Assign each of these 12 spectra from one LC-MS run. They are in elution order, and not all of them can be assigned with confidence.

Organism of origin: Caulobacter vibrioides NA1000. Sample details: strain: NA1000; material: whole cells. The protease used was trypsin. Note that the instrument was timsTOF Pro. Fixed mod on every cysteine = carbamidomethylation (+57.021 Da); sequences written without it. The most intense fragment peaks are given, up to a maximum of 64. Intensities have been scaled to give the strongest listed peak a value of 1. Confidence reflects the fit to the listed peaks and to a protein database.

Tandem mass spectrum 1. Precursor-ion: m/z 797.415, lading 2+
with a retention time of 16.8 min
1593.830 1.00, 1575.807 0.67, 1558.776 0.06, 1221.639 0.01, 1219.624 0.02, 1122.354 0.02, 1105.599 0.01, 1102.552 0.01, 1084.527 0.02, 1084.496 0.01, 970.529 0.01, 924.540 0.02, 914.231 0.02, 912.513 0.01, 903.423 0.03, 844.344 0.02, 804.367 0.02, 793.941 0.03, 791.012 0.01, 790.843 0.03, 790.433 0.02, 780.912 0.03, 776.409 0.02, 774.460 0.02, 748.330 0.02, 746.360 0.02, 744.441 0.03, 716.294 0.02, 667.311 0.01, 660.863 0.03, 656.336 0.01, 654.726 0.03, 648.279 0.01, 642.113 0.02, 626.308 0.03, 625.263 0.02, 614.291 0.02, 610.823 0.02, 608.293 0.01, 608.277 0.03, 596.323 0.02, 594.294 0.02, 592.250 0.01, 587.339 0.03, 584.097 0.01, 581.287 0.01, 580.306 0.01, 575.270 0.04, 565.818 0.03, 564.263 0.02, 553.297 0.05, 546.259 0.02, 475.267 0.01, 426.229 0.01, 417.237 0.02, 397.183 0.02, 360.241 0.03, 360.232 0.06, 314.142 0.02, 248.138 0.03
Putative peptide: no reliable match
Observed mass: 1592.815 Da

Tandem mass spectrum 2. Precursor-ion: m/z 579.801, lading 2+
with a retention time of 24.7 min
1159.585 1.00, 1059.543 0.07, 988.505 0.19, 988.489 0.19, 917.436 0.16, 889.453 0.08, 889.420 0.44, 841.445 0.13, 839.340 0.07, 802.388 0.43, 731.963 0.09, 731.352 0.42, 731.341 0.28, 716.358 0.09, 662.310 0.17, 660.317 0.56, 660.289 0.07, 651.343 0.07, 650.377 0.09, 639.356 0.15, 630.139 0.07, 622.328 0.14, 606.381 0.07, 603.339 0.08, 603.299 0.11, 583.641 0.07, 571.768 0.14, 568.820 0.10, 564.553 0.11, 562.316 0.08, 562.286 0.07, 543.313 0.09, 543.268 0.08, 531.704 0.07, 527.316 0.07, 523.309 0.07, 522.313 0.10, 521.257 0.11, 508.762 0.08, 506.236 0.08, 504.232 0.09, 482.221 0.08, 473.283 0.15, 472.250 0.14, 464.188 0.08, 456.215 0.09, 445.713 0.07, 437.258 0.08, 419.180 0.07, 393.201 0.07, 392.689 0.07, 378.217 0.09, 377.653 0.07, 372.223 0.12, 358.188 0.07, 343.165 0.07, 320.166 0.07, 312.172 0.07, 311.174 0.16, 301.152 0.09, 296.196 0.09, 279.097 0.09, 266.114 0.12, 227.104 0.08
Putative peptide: unidentified
Observed mass: 1157.587 Da

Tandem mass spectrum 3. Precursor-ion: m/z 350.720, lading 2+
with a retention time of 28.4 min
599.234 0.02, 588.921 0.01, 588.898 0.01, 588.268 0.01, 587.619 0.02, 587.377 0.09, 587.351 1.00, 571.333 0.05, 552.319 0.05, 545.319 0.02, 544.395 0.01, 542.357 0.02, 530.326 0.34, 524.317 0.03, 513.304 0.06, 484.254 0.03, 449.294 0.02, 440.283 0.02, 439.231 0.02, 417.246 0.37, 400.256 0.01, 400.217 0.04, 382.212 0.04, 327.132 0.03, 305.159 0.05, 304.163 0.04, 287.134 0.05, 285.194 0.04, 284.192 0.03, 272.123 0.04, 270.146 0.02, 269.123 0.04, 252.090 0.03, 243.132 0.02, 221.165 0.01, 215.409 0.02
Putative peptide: unassigned
Observed mass: 699.425 Da

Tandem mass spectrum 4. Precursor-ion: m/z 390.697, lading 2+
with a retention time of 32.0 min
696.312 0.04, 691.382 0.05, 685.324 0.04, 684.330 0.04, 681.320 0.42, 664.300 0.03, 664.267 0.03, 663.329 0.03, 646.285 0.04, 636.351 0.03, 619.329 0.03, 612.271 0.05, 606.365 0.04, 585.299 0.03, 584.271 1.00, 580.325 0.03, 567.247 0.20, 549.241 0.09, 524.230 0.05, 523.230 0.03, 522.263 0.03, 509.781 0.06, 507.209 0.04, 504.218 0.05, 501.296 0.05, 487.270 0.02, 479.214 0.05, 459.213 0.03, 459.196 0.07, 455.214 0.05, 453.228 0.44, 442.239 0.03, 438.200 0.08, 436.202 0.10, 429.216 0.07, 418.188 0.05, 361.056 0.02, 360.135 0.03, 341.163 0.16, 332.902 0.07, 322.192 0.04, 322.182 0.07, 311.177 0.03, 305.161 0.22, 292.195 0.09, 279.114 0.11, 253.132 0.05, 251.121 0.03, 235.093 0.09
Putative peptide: unidentified
Observed mass: 779.379 Da

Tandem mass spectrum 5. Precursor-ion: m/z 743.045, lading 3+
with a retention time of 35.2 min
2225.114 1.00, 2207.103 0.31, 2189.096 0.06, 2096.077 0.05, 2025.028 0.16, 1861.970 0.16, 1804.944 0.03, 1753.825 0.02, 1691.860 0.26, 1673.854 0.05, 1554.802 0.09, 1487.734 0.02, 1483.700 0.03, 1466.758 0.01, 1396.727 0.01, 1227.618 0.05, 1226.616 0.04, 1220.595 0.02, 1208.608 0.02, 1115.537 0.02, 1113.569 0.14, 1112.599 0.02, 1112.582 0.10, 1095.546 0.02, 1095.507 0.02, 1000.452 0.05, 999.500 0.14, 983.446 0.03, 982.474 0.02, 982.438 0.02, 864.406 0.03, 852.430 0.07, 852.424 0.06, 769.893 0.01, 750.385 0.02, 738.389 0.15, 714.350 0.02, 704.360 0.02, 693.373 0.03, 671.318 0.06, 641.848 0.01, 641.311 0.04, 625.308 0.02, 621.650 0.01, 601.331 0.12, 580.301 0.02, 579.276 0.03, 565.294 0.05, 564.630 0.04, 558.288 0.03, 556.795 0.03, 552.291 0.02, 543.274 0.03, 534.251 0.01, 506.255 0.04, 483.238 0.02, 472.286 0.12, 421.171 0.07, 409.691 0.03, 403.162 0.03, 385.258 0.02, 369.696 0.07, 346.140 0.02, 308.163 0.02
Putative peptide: YVDALDAISALYPDLGLMMR
Estimated probability: 0.60
Could also be: YEDEINKRTAAENEFVGLK picked at isotope +1 (0.10)
Observed mass: 2226.113 Da
Fragment matches (first sequence):
2225.114 1.00 = unknown, 2207.103 0.31 = unknown, 2189.096 0.06 = unknown, 2096.077 0.05 = unknown, 2025.028 0.16 = unknown, 1861.970 0.16 = unknown, 1804.944 0.03 = unknown, 1753.825 0.02 = unknown, 1691.860 0.26 = unknown, 1673.854 0.05 = unknown, 1554.802 0.09 = unknown, 1487.734 0.02 = unknown, 1483.700 0.03 = unknown, 1466.758 0.01 = unknown, 1396.727 0.01 = unknown, 1227.618 0.05 = unknown, 1226.616 0.04 = unknown, 1220.595 0.02 = unknown, 1208.608 0.02 = y10, 1115.537 0.02 = unknown, 1113.569 0.14 = unknown, 1112.599 0.02 = unknown, 1112.582 0.10 = unknown, 1095.546 0.02 = y9, 1095.507 0.02 = unknown, 1000.452 0.05 = unknown, 999.500 0.14 = unknown, 983.446 0.03 = unknown, 982.474 0.02 = unknown, 982.438 0.02 = unknown, 864.406 0.03 = unknown, 852.430 0.07 = unknown, 852.424 0.06 = unknown, 769.893 0.01 = unknown, 750.385 0.02 = unknown, 738.389 0.15 = unknown, 714.350 0.02 = unknown, 704.360 0.02 = unknown, 693.373 0.03 = unknown, 671.318 0.06 = unknown, 641.848 0.01 = unknown, 641.311 0.04 = unknown, 625.308 0.02 = unknown, 621.650 0.01 = unknown, 601.331 0.12 = unknown, 580.301 0.02 = unknown, 579.276 0.03 = unknown, 565.294 0.05 = unknown, 564.630 0.04 = unknown, 558.288 0.03 = unknown, 556.795 0.03 = unknown, 552.291 0.02 = unknown, 543.274 0.03 = unknown, 534.251 0.01 = unknown, 506.255 0.04 = unknown, 483.238 0.02 = unknown, 472.286 0.12 = unknown, 421.171 0.07 = unknown, 409.691 0.03 = y7-NH3 2+, 403.162 0.03 = unknown, 385.258 0.02 = unknown, 369.696 0.07 = unknown, 346.140 0.02 = unknown, 308.163 0.02 = unknown
Probable second peptide in the scan: EAYGIHASNGILFNHESPLR, 3+, precursor 742.38. Ions: y3 385.26, b4 421.17, y4 472.29, y5 601.33, b6 671.32, y6 738.39, y7 852.43, y8 999.50, b10 1000.45, y9 1112.58, b12 1226.62, y12 1396.73, b14 1487.73, y14 1554.80, y15 1691.86, b16 1753.83, y16 1804.94, y17 1861.97, y18 2025.03, y19 2096.08

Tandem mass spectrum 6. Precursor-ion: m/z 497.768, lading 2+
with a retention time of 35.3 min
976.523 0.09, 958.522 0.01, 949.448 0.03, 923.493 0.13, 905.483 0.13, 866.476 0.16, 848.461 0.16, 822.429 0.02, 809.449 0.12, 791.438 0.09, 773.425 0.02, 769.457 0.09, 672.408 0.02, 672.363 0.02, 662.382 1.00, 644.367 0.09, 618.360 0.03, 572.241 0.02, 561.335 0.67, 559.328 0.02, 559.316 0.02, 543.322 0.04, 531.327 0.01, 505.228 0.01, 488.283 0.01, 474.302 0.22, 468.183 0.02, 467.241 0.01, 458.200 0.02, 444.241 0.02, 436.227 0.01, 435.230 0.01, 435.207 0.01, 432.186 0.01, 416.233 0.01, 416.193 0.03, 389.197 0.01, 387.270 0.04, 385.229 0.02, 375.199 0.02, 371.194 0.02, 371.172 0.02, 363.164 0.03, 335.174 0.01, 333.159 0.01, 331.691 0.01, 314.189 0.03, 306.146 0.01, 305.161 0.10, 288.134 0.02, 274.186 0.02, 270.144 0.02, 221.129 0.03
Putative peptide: no reliable match
Observed mass: 993.521 Da

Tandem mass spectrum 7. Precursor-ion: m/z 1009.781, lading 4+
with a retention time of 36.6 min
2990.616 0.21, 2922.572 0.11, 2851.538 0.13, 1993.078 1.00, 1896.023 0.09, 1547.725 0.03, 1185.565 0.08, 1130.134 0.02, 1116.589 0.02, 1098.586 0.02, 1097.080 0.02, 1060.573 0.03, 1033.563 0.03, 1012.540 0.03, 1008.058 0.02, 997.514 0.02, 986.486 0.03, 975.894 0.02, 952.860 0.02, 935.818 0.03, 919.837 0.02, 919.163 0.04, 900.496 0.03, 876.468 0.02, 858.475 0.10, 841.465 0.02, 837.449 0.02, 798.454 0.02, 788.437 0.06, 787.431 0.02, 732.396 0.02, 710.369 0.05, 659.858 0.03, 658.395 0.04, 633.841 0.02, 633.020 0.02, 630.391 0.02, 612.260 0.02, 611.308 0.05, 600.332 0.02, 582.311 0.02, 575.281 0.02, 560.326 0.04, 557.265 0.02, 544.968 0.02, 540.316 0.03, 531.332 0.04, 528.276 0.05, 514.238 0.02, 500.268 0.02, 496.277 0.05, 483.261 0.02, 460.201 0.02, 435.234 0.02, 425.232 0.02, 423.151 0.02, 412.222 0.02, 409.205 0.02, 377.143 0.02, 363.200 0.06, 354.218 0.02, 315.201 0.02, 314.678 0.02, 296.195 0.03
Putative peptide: not identified
Observed mass: 4035.095 Da
Part of the spectrum fits: AVEVETVEQEAPPPAPVVEAPPPAPAPVAETKPAEPQAPK, 4+, precursor 1009.53. Ions: y3 315.20, y5 540.32, y8 837.45, b11 1185.57, y19 1896.02, y20 1993.08

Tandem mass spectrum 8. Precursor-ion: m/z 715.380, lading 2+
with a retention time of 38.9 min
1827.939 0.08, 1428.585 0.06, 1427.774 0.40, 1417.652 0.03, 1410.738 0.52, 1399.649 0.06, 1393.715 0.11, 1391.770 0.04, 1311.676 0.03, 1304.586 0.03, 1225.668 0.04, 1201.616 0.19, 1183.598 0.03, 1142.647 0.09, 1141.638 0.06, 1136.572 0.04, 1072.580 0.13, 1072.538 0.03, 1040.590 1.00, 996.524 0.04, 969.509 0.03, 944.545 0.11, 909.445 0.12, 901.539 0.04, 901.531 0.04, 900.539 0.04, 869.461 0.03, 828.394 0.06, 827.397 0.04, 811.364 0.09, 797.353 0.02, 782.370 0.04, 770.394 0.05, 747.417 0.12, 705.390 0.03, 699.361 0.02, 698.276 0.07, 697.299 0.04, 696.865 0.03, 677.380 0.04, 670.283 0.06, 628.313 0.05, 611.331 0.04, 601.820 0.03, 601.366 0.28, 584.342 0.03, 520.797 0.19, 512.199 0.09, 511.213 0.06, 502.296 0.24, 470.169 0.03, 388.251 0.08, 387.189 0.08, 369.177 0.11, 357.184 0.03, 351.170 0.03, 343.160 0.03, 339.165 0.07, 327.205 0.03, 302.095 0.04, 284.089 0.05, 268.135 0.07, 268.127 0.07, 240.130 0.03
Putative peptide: no peptide assigned
Observed mass: 1428.745 Da

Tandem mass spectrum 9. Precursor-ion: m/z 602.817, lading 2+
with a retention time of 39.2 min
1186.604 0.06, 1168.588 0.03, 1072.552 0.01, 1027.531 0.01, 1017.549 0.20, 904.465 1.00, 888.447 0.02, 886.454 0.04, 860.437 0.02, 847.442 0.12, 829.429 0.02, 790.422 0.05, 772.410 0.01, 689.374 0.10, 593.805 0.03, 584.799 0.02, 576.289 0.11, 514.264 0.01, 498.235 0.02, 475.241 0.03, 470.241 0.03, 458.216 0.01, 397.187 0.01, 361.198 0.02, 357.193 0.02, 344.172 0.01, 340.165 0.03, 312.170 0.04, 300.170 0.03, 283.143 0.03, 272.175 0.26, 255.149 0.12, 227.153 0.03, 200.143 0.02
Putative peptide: unidentified
Observed mass: 1203.619 Da
Part of the spectrum fits: WLGGTLTNWR, 2+, precursor 602.32. Ions: b2 300.17, b3 357.19, y2 361.20, y3 475.24, y4 576.29, y5 689.37, y6 790.42, y7 847.44, y8 904.47, y9 1017.55

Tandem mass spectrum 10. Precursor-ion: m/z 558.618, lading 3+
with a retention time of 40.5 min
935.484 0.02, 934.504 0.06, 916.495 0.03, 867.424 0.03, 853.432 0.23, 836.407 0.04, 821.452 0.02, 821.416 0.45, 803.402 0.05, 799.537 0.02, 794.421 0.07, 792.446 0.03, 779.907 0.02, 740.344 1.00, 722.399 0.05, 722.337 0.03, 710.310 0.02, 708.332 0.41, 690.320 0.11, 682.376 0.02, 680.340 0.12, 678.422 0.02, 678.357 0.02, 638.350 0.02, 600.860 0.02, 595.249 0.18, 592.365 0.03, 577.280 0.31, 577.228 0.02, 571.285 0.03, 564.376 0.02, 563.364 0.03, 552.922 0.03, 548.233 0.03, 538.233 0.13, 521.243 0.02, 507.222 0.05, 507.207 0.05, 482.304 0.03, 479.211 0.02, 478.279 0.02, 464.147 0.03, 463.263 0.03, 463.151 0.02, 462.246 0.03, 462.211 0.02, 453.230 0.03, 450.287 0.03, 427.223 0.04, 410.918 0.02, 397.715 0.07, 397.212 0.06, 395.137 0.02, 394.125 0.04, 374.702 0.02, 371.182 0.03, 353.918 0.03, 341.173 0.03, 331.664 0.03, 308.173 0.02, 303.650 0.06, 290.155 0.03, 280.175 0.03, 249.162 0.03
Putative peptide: not identified
Observed mass: 1672.832 Da

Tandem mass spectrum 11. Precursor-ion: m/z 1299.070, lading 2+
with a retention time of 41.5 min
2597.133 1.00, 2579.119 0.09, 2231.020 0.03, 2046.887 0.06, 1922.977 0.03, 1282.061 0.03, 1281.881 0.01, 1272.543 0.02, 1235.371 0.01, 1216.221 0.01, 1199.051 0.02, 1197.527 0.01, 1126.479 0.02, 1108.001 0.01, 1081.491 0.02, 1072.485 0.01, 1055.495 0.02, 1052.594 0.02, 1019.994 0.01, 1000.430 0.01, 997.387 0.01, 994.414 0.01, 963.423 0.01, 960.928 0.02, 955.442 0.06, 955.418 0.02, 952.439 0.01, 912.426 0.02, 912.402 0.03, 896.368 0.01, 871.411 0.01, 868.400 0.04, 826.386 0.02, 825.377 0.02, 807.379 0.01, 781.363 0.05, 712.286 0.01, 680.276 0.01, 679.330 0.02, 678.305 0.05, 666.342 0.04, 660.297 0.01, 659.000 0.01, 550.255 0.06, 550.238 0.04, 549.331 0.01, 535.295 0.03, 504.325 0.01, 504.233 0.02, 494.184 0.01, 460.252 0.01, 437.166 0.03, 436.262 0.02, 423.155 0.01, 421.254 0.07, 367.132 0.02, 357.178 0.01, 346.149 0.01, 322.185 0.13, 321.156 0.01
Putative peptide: no peptide assigned
Observed mass: 2596.125 Da
Part of the spectrum fits: DSYAIGAFSSEGNNEVSSDMNVFR, 2+, precursor 1298.57. Ions: y2 322.19, y3 421.25, b4 437.17, y4 535.30, y5 666.34, b7 678.31, y6 781.36, b8 825.38, y7 868.40, y19 2046.89

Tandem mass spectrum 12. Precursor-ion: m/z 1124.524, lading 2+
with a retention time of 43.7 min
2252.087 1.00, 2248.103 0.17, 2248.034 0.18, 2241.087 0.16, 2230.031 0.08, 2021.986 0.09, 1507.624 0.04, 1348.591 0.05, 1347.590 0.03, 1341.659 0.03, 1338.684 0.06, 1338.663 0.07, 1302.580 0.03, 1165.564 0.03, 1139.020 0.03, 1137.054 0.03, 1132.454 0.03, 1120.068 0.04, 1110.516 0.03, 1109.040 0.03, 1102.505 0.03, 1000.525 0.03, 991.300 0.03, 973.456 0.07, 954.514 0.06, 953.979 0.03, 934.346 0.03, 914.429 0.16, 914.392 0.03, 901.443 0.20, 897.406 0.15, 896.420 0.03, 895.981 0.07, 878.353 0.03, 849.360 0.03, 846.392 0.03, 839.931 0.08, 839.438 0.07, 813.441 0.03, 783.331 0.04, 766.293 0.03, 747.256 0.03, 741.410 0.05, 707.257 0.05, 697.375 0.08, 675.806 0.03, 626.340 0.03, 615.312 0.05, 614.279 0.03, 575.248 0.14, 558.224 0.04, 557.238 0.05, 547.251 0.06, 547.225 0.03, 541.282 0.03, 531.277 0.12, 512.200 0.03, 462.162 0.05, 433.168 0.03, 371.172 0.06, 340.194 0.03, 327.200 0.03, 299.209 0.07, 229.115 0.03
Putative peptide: no confident match
Observed mass: 2247.033 Da